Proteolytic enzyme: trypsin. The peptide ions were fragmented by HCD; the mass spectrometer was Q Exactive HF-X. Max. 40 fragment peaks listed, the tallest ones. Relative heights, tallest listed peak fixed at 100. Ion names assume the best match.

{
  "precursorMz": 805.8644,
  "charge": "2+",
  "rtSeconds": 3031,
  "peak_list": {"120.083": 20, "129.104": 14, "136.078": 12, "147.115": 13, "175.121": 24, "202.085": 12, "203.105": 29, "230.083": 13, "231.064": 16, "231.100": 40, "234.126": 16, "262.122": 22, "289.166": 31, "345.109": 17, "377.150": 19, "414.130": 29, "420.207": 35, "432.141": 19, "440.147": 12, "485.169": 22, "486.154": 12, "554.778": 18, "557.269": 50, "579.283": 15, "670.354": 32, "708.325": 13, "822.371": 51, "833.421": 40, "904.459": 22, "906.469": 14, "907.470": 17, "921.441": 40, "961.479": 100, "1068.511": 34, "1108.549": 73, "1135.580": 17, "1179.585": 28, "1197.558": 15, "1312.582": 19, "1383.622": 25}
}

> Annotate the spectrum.
175.121 y1 +R, 289.166 y3 +GG, 420.207 y4 +M, 557.269 y5 +H, 670.354 y6 +L, 833.421 y7 +Y, 904.459 y8 +A, 961.479 y9 +G, 1108.549 y10 +F, 554.778 y10^2, 1179.585 y11 +A, 231.064 b2 +DD, 345.109 b3 +N, 432.141 b4 +S, 414.130 b4-H2O, 485.169 b5-H2O, 486.154 b5-NH3, 202.085 NS internal, 120.083 immonium F, 136.078 immonium Y

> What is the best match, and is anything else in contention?
DDNSAFGAYLHMGGR
Estimated probability: 99%
Alternatives: none found

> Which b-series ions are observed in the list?
b2, b3 and b4.

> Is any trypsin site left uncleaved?
None.

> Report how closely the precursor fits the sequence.
By calculation the m/z is 805.8544, which means an error of +12.4 ppm.